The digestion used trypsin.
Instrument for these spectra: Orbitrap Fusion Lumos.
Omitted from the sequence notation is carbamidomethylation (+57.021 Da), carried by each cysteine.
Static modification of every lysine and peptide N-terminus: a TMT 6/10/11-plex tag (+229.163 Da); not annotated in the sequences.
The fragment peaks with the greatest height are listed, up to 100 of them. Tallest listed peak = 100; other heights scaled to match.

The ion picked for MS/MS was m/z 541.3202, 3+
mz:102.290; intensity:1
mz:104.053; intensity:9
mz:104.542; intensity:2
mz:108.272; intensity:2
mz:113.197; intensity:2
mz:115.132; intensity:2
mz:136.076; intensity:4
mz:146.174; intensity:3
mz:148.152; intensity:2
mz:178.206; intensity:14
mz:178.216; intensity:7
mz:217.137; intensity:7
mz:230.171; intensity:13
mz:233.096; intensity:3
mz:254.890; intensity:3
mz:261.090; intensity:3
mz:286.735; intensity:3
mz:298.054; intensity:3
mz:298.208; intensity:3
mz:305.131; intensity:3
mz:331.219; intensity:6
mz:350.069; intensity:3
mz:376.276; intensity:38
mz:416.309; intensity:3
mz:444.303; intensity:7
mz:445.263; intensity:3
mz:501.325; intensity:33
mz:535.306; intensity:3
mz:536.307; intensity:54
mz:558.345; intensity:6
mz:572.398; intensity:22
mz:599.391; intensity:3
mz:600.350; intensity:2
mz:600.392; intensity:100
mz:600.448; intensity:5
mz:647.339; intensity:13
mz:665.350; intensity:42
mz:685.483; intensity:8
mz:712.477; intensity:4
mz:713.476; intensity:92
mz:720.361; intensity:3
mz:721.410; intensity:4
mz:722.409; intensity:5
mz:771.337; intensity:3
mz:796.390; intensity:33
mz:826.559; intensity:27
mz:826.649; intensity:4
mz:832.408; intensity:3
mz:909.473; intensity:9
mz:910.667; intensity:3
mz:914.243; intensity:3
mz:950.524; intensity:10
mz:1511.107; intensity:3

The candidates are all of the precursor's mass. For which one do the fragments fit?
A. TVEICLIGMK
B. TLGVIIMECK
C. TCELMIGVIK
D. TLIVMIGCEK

It is B, TLGVIIMECK. The number of matched b and y ions is 3 for A, 11 for B, 2 for C and 4 for D.

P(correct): 99%
Explained peaks: 376.276 is y1, 536.307 is y2, 665.350 is y3, 796.390 is y4, 909.473 is y5, 331.219 is b1, 444.303 is b2, 501.325 is b3, 600.392 is b4, 713.476 is b5, 826.559 is b6, 647.339 is y3-H2O, 416.309 is a2, 572.398 is a4, 685.483 is a5, 233.096 is int ME-CO, 261.090 is int ME, 104.053 is M immonium, 230.171 is intact tag